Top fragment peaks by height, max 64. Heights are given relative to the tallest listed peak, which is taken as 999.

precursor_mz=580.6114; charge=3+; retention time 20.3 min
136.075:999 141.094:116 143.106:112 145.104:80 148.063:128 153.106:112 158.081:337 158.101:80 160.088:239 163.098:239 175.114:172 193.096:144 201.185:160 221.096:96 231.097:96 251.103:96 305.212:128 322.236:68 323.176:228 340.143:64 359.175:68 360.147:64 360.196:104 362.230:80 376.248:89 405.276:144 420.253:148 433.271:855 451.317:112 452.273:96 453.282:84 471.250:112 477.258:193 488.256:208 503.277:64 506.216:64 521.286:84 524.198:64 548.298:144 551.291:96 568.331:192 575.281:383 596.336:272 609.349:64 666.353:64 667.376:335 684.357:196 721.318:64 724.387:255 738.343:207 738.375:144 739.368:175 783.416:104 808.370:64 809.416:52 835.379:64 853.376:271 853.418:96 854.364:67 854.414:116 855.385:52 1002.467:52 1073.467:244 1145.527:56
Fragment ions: y3 360.196, y4 488.256, y5 575.281, y6 738.343, y7 853.376, y9 1073.467, b1 433.271, b2 596.336, b3 667.376, b4 724.387, b6 1002.467, y6-NH3 721.318, y7-H2O 835.379, a1 405.276, a2 568.331, YS internal 251.103, imm Y 136.075, whole tag 305.212
Hits:
* [iTRAQ8plex]-QYAGYDYSQQGR (confidence 99%)
Modified residues: an iTRAQ 8-plex tag on the N-terminus
Formula: C69[13C]7H110N21[15N]O25
Precursor error: -5.4 ppm
Cleavages seen: 9 of 11
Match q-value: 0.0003
From protein: Protein YIPF (YIPF5, A0ABI7XNP0)
Position in protein: 38-49
Precursor neutral mass: 1738.812 Da
Order not fixed by the main ion series: Q10-R12

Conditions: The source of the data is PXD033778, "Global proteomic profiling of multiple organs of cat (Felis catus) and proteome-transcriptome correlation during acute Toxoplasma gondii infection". Sample source (organism): Felis catus. Recorded for this sample: time: 7 days post-infection. For digestion, trypsin was used. Measurements were performed with TripleTOF 5600 as the instrument.